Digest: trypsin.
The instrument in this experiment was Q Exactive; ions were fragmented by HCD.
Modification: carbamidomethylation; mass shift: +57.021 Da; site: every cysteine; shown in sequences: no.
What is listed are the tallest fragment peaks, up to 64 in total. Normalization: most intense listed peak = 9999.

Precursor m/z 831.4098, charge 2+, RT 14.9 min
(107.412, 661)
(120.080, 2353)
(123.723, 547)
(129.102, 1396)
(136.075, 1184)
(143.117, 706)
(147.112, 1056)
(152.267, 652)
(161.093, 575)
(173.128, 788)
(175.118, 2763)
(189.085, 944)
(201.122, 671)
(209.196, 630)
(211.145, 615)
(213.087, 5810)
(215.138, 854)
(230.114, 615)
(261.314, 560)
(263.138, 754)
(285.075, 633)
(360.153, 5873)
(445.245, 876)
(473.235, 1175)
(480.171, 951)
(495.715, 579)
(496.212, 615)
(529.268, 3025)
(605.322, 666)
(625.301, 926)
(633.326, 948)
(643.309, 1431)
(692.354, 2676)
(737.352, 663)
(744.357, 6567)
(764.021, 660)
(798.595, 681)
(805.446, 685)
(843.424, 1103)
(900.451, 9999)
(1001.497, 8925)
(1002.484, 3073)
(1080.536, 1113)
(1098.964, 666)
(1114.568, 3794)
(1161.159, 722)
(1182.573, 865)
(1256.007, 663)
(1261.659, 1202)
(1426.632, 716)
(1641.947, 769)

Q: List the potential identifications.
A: STPDFLTGVTNPQER
ID confidence: 0.99

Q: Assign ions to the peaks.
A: 120.080 imm(F); 161.093 a2; 173.128 internal VT-CO; 175.118 y1; 189.085 b2; 201.122 internal VT; 213.087 internal PD; 215.138 internal LT; 360.153 internal PDF; 473.235 internal PDFL; 529.268 y4; 625.301 y5-H2O; 643.309 y5; 737.352 y13^2+; 744.357 y6; 843.424 y7; 900.451 y8; 1001.497 y9; 1114.568 y10; 1261.659 y11